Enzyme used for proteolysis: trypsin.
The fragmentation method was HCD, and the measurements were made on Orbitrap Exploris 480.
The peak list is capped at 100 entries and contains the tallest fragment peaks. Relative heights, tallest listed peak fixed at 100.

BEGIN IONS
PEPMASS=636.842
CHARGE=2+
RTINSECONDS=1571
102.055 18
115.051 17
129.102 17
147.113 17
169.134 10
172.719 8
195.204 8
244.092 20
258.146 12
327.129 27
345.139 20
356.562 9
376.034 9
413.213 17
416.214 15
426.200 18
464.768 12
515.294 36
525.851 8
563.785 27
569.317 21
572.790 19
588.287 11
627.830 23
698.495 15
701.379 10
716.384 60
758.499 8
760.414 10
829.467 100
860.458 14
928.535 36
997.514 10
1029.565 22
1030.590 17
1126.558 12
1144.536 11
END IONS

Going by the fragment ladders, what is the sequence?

At charge 2+, a precursor m/z of 636.842 gives a neutral mass of 1271.669 Da.

Beginning at water plus a proton (19.018), read the y ions from the C-terminus:
y1 147.113: +128.095 = K
y3 413.213: +266.100 = perhaps E + H (order unknown)
y4 569.317: +156.104 = R
y5 716.384: +147.067 = F
y6 829.467: +113.083 = L/I
y7 928.535: +99.068 = V
y8 1029.565: +101.030 = T
Whole peptide (MH+) minus the last y ion: 243.11 = perhaps D + K, or G + W (order unknown)

b series from the N-terminal end, starting value H+ (1.007):
b 115.051: +114.044 = perhaps N, or G + G
b 244.092: +129.041 = E
b 345.139: +101.047 = T
b 860.458: +515.319 = unidentified residues
b 997.514: +137.056 = H
b 1126.558: +129.044 = E
The last b ion falls 128.11 short of MH+ minus water, which corresponds to K

These steps get as far as [114.044]ETVLFRHEK, leaving the gaps open. Any L could be I.

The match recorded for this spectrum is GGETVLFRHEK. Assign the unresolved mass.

GG weighs 114.043, for the gap of 114.044.
The peptide's calculated mass is 1271.662 Da.

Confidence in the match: 90%
Peak assignments: 147.113 -> y1+, 413.213 -> y3+, 569.317 -> y4+, 716.384 -> y5+, 829.467 -> y6+, 928.535 -> y7+, 464.768 -> y7++, 1029.565 -> y8+, 515.294 -> y8++, 115.051 -> b2+, 244.092 -> b3+, 345.139 -> b4+, 860.458 -> b8+, 997.514 -> b9+, 1126.558 -> b10+, 563.785 -> b10++, 129.102 -> y1-H2O+, 258.146 -> y2-H2O+, 327.129 -> b4-H2O+, 426.200 -> b5-H2O+, 627.830 -> parent-H2O++, 102.055 -> imm. E